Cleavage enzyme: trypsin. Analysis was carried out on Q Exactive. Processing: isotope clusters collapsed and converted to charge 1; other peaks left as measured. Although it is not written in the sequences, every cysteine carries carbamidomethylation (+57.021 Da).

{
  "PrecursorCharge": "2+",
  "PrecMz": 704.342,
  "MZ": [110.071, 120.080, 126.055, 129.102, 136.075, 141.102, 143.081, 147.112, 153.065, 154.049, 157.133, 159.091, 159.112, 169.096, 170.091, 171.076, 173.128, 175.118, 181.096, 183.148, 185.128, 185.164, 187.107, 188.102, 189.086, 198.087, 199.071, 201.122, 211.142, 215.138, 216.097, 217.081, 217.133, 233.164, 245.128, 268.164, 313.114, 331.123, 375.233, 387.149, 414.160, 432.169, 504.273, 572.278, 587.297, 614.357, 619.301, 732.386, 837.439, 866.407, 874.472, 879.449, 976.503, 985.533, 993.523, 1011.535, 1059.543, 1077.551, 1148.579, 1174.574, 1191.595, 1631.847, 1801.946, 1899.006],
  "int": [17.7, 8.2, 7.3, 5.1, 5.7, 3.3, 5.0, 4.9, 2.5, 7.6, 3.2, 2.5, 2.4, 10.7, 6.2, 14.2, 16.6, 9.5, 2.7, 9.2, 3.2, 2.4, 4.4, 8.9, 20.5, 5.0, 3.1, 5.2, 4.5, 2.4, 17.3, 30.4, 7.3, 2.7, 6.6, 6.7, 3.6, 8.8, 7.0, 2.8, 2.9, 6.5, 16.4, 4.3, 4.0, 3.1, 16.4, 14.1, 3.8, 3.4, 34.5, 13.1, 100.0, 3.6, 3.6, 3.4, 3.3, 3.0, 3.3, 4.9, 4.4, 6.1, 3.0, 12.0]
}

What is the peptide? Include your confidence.
SENTPFIDESLR
Reliability: confident
Alternative assignments: nothing close

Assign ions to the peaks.
y8 = 976.503 | b2 = 217.081 | a2 = 189.086 | internal-NT = 216.097 | internal-SL-CO = 173.128 | y4 = 504.273 | y5 = 619.301 | y6 = 732.386 | y7 = 879.449 | y1 = 175.118 | internal-NT-CO = 188.102 | b3 = 331.123 | imm. F = 120.080 | internal-PF-CO = 217.133 | y3 = 375.233 | internal-PF = 245.128 | b4 = 432.169 | internal-SL = 201.122 | internal-NT-H2O = 198.087 | y10-NH3 = 1174.574 | y10 = 1191.595 | y10-H2O++ = 587.297 | b3-H2O = 313.114 | y9-H2O = 1059.543 | b2-H2O = 199.071 | y9 = 1077.551 | b4-H2O = 414.160

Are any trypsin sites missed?
Missed sites: 0.

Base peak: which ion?
m/z 976.503 is labelled y8, which refers to the last 8 residues (PFIDESLR), charge 1+.